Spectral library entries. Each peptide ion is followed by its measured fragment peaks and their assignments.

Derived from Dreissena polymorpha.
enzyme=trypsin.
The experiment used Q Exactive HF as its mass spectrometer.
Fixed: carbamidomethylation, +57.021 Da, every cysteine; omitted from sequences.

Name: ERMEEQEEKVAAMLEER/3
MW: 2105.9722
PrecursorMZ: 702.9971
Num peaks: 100
147.11 5
155.12 3
157.11 5 y1-H2O
158.09 12 y1-NH3
159.09 6
171.11 3 internal VA
173.13 6
175.12 47 y1
183.15 3
185.13 2
191.12 2
201.12 14
215.11 6
215.14 2
216.10 30
226.12 3
228.13 3
229.12 5
240.10 2 internal EQ-H2O
240.13 24 internal EK-H2O
241.08 6 internal EE-H2O
242.15 3 internal VAA
256.17 3
258.11 2 internal EQ
258.14 2 internal EK
259.09 2 internal EE
269.12 8 b2-NH3
274.12 3
286.15 14 b2
287.13 2 y2-NH3
303.18 5
304.16 26 y2
314.18 2
329.18 25
341.18 2
346.65 2
351.16 2
357.18 10
374.21 5
382.21 3
383.19 2
398.16 2
400.22 18
433.20 3 y3
443.26 2
453.25 5
454.24 6
470.27 4
471.26 16
472.26 12
529.27 3
546.29 8 y4
621.79 2
622.29 3
626.78 2
630.79 3
635.79 14 b10-H2O(2+)
643.36 2
644.79 15 b10(2+)
647.28 5 a5
655.34 2
657.27 2 b5-H2O
661.37 6
668.35 7
669.34 6
672.38 3
673.38 12
675.27 16 b5
676.29 3
677.33 20 y5
680.32 3 b11(2+)
685.38 21
686.36 31
696.32 2
697.00 2 p-H2O(3+)
697.34 6
711.31 2
748.37 43 y6
775.35 2 a6
803.33 21 b6
819.40 100 y7
841.44 2
904.37 15
905.40 3
914.36 2 b7-H2O
916.34 2
918.47 58 y8
920.46 8
932.38 32 b7
1033.42 19 a8
1043.42 6 b8-H2O
1044.41 6 b8-NH3
1046.57 13 y9
1048.56 2
1061.42 50 b8
1078.44 19
1175.62 6 y10
1189.52 9 b9
1191.51 3
1304.62 2
Reliability: 99%

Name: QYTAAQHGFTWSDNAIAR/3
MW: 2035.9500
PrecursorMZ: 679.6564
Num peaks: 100
141.07 18
147.11 26
157.10 55
159.08 19
159.09 89 imm W
171.11 39
173.06 11
173.13 19
175.12 60 y1
181.10 11
183.15 30
185.09 53
187.07 27
187.14 10
192.10 10
195.09 10
201.12 17
202.09 11
204.14 26
217.08 10
219.11 11
221.09 20
232.14 21
237.12 28
243.14 10
244.17 11
246.12 39
247.11 63
249.16 21
256.13 22
258.14 21
260.14 10
264.13 36 a2
265.12 33
269.16 10
277.15 23
280.16 11
290.11 11
300.15 32
302.10 45
334.18 23
358.14 19
362.13 18
376.15 22 b3-NH3
380.14 19
385.14 27
387.19 10
403.14 28
415.18 11
420.19 38 b8-H2O(2+)
430.28 18 y4
479.73 17
498.22 10
515.33 35
516.23 10
517.24 22 b5-H2O
521.19 23
529.25 27
533.25 20
534.26 20
535.25 22 b5
537.27 21
544.32 80 y5
548.20 20
566.21 22
645.30 43 b6-H2O
649.37 14
659.35 49 y6
661.28 19
681.37 20
687.83 24 y12(2+)
704.32 31
705.30 35
715.33 10
744.29 19
746.38 100 y7
779.40 10
799.48 36
818.40 23
819.43 44
840.36 10 b8-NH3
843.36 11
844.36 20
866.44 61
889.45 19
900.53 35
932.46 59 y8
945.52 17
972.42 53
976.47 22
979.51 10
1007.48 18
1015.54 21
1033.50 47 y9
1036.55 70
1072.57 58
1073.52 60
1180.58 24 y10
1237.59 70 y11
1374.67 11 y12
Reliability: 99%